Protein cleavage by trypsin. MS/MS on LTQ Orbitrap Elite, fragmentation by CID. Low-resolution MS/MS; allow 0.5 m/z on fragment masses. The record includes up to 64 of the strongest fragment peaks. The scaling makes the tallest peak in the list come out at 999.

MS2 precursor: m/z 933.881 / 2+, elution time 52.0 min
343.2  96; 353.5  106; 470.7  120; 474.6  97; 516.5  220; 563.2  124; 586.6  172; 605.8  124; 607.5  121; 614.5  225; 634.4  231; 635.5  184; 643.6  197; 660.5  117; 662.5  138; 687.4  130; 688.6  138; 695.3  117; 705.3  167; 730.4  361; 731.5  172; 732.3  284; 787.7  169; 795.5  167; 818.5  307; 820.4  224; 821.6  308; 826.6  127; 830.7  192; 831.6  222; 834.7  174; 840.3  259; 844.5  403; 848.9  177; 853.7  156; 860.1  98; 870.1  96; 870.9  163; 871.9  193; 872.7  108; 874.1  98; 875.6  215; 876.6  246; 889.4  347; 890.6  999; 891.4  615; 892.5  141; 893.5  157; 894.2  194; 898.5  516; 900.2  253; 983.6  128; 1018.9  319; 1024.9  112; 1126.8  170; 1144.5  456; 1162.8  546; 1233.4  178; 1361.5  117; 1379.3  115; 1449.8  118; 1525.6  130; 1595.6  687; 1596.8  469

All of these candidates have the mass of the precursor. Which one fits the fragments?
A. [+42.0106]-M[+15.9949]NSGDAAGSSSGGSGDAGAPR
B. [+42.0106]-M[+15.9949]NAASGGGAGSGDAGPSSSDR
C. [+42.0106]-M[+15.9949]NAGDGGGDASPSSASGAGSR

A, [+42.0106]-M[+15.9949]NSGDAAGSSSGGSGDAGAPR.

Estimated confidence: 99%
Ion assignments: b19 = 1595.6, y14 = 1162.8, y10 = 844.5, y8 = 730.4, y12 = 1018.9, b6 = 634.4, b9-H2O = 831.6, y7 = 643.6, y8 13C = 731.5, y6 = 586.6, y9 = 787.7, b7 = 705.3, b7-H2O = 687.4, y10-H2O = 826.6, b5 = 563.2, y3 = 343.2